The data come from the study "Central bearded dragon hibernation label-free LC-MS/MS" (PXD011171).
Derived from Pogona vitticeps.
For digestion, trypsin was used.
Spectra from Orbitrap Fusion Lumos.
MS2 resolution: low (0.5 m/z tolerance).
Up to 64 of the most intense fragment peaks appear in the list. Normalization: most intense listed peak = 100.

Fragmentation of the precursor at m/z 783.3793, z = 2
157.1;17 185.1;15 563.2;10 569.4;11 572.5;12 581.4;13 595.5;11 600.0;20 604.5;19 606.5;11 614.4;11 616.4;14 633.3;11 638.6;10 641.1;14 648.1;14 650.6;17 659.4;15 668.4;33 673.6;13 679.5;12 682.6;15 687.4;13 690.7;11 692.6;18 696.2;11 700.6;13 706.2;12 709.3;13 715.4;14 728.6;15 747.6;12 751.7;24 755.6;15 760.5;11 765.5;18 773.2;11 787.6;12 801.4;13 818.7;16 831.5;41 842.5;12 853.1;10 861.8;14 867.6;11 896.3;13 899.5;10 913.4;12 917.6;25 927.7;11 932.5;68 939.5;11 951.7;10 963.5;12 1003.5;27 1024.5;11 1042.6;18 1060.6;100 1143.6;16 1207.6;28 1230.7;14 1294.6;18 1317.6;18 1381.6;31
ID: ALSSM(+15.99)GATYSSYLAK
Confidence in the match: 99%
Also possible: none found
PTMs: oxidation on M5
Elemental formula: C68H108N16O24S
Theoretical neutral mass: 1564.7443 Da
Error: -0.2 ppm
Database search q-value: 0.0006
Protein's organism: Pogona vitticeps
Order not fixed by the main ion series: A1-L2, S11-K15
Fragment ions: {"157.1": "a2", "185.1": "b2", "563.2": "b6", "581.4": "y5", "604.5": "y11(2+)", "616.4": "b7-H2O", "648.1": "y12(2+)", "668.4": "y6", "831.5": "y7", "932.5": "y8", "1003.5": "y9", "1042.6": "y10-H2O", "1060.6": "y10", "1207.6": "y11", "1294.6": "y12", "1381.6": "y13"}